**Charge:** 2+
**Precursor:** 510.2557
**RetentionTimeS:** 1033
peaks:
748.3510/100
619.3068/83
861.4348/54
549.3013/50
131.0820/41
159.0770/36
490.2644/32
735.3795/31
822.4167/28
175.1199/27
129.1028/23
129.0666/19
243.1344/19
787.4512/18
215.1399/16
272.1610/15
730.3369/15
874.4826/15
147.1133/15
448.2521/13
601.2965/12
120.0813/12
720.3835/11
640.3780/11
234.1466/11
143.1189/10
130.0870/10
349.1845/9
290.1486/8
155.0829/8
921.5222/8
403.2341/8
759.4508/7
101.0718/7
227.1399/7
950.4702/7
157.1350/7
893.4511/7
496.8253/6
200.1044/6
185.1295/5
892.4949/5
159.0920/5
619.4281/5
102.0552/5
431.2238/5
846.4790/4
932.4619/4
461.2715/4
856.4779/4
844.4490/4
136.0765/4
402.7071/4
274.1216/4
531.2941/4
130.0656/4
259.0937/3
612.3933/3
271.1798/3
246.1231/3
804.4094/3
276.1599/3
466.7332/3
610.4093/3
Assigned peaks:
| m/z | ion |
|---|---|
| 175.1199 | y1 +R |
| 290.1486 | y2 +D |
| 403.2341 | y3 +I |
| 490.2644 | y4 +S |
| 619.3068 | y5 +E |
| 748.3510 | y6 +E |
| 861.4348 | y7 +L |
| 431.2238 | y7++ |
| 932.4619 | y8 +A |
| 159.0770 | b2 +SA |
| 272.1610 | b3 +L |
| 601.2965 | y5-H2O |
| 730.3369 | y6-H2O |
| 131.0820 | a2 |
| 157.1350 | int(AL-CO) |
| 185.1295 | int(AL) |
| 215.1399 | int(LE-CO) |
| 243.1344 | int(LE) |
| 259.0937 | int(EE) |
| 102.0552 | imm. E |
Plausible peptides: {"SALEESIDR": 0.99}
Mods: none; Elemental formula: C41H70N12O18; Calculated mass: 1018.4931 Da; Share of listed intensity explained: 54%; Order taken from the database: none
Probably mixed in: VGDRVLFSK (2+), giving y1 147.1133, y2 234.1466, b6 640.3780, b7 787.4512, b8 874.4826, y8 921.5222

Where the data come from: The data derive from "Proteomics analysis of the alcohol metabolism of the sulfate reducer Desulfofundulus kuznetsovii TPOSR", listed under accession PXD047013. The origin of the sample is Desulfofundulus sp. TPOSR. The sample: strain: TPOSR (DSM 110707); genome: GCF_011393055.1; material: cells; treatment: lactate (20 mM) as electron donor; time: mid-exponential phase. Digested with trypsin. Instrument: Orbitrap Exploris 480, HCD.